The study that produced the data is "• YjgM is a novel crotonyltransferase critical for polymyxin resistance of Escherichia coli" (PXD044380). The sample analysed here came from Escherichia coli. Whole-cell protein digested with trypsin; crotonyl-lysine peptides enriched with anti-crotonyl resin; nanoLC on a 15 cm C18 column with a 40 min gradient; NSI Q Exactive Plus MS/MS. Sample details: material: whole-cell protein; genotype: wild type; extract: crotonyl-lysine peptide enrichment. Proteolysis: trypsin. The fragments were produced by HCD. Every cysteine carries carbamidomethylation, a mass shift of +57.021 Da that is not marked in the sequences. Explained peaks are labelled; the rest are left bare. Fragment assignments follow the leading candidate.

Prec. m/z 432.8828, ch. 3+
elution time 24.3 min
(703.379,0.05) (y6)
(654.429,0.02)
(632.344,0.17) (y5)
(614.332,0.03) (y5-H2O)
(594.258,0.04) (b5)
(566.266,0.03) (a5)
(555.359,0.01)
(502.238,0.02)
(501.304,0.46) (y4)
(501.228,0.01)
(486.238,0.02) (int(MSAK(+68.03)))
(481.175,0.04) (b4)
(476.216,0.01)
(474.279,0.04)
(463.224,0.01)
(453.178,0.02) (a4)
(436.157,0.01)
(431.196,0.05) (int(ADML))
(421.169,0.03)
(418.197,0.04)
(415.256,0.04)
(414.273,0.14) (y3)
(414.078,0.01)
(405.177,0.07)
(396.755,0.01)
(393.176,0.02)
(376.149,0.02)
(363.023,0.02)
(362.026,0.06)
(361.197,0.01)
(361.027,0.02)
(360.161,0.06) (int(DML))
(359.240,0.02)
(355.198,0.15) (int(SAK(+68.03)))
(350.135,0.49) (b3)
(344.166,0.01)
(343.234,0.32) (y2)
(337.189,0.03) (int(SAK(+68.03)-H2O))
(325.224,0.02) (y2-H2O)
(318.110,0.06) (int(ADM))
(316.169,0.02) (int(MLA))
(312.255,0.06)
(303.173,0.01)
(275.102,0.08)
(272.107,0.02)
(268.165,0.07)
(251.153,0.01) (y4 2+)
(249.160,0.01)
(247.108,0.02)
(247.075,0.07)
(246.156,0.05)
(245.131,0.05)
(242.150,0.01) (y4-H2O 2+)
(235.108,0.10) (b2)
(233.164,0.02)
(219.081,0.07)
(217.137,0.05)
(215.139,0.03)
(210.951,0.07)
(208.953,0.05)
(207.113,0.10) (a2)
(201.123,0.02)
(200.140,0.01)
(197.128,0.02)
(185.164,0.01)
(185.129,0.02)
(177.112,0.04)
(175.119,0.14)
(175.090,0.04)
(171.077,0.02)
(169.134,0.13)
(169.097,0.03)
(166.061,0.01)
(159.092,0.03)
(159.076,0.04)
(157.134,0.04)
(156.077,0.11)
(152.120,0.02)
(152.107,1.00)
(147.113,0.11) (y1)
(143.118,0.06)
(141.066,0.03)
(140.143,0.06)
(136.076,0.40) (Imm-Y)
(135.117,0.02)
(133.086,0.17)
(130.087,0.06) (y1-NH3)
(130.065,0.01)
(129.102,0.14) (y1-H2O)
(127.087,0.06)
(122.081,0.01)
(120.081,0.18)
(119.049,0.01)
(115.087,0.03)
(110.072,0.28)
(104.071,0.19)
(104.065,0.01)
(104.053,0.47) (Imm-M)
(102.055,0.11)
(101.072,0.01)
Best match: YADMLAMSAK(+68.03)K
Conf.: 99%
Alternative assignments: none
Mods: crotonylation on K10
Chemical formula: C57H93N13O17S2
Error: +0.9 ppm
Share of listed intensity explained: 46%
Bonds covered: 9 of 10
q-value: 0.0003
Protein's organism: Escherichia coli
Residues the ladder does not order: Y1-A2